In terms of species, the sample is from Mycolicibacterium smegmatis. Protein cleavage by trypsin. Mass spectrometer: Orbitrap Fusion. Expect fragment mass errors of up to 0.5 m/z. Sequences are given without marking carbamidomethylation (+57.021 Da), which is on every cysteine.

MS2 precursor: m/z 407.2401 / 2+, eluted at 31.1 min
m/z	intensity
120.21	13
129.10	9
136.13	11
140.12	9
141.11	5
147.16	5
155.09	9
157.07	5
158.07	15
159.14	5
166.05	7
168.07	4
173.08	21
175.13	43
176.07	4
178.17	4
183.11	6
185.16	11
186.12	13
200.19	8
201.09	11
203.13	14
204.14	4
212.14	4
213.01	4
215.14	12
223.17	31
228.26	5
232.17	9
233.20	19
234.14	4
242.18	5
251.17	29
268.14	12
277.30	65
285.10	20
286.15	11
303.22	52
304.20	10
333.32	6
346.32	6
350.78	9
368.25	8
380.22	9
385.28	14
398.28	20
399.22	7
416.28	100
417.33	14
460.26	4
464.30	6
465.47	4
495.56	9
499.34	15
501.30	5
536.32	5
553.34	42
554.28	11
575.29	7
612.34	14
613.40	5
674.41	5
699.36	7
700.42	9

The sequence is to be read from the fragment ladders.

The precursor m/z of 407.2401 at charge 2+ translates to a neutral mass of 812.466 Da.

In the y series, reading runs from the C-terminus and begins at water plus a proton (19.018):
y1 175.13: +156.11 = R
y2 232.17: +57.04 = G
y3 303.22: +71.05 = A
y4 416.28: +113.06 = L/I
y5 553.34: +137.06 = H
y6 700.42: +147.08 = F
From the last y ion to the intact peptide (MH+): 113.05 = L/I

LFHLAGR, calculated mass 812.466 Da, is the peptide that was matched. The masses do not tell L from I, so that choice is not read from the ladders.

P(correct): 0.99
What each peak is: immonium F at 120.21, y1-H2O at 157.07, y1-NH3 at 158.07, y1 at 175.13, y2-NH3 at 215.14, y2 at 232.17, a2 at 233.20, y5 2+ at 277.30, y3-H2O at 285.10, y3 at 303.22, y6 2+ at 350.78, b3-H2O at 380.22, y4 at 416.28, y4 isotope at 417.33, y5-NH3 at 536.32, y5 at 553.34, y5 isotope at 554.28, y6 at 700.42